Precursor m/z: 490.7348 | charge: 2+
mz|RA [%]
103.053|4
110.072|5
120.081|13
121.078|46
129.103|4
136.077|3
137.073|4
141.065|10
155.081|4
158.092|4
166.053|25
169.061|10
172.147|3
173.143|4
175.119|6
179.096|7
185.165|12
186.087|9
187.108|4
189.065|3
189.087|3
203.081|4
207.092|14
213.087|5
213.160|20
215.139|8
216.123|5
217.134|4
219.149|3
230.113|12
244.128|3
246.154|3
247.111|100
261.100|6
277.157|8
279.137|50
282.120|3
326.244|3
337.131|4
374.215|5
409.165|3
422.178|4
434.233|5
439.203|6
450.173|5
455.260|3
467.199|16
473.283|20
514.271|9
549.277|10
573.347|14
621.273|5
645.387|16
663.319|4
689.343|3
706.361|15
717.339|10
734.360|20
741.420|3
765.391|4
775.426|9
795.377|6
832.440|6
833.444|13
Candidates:
1. ANSGHPGLPM - 0.45
2. anything else - 0.55
Measured neutral mass: 979.455 Da
Fragment annotation: 110.072 -> imm(H), 158.092 -> a2, 169.061 -> b2-17, 186.087 -> b2, 247.111 -> y2, 282.120 -> internal SGH, 439.203 -> a5, 450.173 -> b5-17, 467.199 -> b5, 514.271 -> y5, 621.273 -> b7, 706.361 -> a8, 734.360 -> b8, 795.377 -> y8

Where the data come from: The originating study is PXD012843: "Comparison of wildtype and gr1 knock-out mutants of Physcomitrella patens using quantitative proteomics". Derived from Physcomitrium patens. Sample details: material: protonema; treatment: low light; mixed genotypes: wild type background (plastid roGFP2 sensor line) and gr1 knockout. Proteins were subjected to digestion with trypsin. Fragmentation: HCD; instrument: Q Exactive.